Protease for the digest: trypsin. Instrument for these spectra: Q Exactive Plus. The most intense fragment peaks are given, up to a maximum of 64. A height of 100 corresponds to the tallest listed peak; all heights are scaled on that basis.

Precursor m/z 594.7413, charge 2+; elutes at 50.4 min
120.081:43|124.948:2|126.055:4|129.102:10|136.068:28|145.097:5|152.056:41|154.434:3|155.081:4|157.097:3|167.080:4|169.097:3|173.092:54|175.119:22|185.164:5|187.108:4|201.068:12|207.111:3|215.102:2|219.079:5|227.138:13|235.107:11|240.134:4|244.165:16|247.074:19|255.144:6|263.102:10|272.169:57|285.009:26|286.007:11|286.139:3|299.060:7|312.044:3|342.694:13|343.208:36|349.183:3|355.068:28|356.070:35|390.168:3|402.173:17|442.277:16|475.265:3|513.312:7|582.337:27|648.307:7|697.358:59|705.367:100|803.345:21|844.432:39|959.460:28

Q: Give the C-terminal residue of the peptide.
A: It is arginine (R).

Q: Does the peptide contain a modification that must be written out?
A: Yes, the following: phosphorylation on S5.

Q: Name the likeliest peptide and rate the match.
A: {"MDFDS[+79.9663]AVAPR": 0.99}

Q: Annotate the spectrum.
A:
mz,ion
697.358,y7-H3PO4
272.169,y2
120.081,imm F
844.432,y8-H3PO4
343.208,y3
959.460,y9-H3PO4
582.337,y6-H3PO4
175.119,y1
247.074,b2
442.277,y4
235.107,internal-DF-CO
263.102,internal-DF
513.312,y5
255.144,y2-NH3
219.079,a2
349.183,y7-H3PO4^2+
169.097,internal-AP

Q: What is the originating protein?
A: DNA topoisomerase 2-alpha (TOP2A, P11388), residues 1500 to 1509.

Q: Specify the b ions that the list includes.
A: b2.